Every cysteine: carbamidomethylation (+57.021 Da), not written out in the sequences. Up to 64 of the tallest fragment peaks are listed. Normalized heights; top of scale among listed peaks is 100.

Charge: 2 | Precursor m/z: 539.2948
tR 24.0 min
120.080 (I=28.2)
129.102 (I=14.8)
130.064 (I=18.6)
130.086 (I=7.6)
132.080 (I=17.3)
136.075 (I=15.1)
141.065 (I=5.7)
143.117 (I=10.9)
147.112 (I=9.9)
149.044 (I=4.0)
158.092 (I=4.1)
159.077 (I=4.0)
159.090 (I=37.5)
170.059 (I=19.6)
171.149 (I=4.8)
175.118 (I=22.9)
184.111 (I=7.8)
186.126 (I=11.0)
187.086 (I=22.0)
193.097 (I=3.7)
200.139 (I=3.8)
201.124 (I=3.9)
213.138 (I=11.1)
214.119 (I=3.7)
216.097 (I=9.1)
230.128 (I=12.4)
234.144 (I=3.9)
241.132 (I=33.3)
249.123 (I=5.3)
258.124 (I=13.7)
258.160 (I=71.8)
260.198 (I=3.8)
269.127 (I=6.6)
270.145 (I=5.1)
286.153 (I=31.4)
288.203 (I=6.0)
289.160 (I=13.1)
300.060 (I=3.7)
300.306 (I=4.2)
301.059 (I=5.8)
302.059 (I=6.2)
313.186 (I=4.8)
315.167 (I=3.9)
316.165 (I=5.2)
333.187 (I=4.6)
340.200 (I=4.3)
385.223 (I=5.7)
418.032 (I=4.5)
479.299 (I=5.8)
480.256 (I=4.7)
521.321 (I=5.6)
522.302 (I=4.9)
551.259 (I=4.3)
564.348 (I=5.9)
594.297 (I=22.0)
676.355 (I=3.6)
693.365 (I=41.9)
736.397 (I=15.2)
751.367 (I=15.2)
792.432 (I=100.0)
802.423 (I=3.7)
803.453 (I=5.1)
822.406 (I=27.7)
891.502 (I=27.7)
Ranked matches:
#1 WVVVNFSAR	99%
Modified residues: none
Molecular formula: C51H76N14O12
Matched intensity: 49%
Bonds covered: 7 of 8
Precursor neutral mass: 1076.575 Da
Stretches of unproven order: S7-A8
What each peak is:
immonium F 120.080
internal SA-H2O 141.065
y1-NH3+ 158.092
internal SA 159.077
immonium W 159.090
y1+ 175.118
internal VN 214.119
a2+ 258.160
b2+ 286.153
internal VVN 313.186
y3+ 333.187
b3+ 385.223
y4+ 480.256
y5+ 594.297
y6+ 693.365
y7+ 792.432
y8+ 891.502

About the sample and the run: The analysed material came from Arabidopsis thaliana. Experimental condition: material: anthers; time: flower stage 12-15; extract: immunoprecipitate. The protease used was trypsin. Which instrument and fragmentation? LTQ and HCD.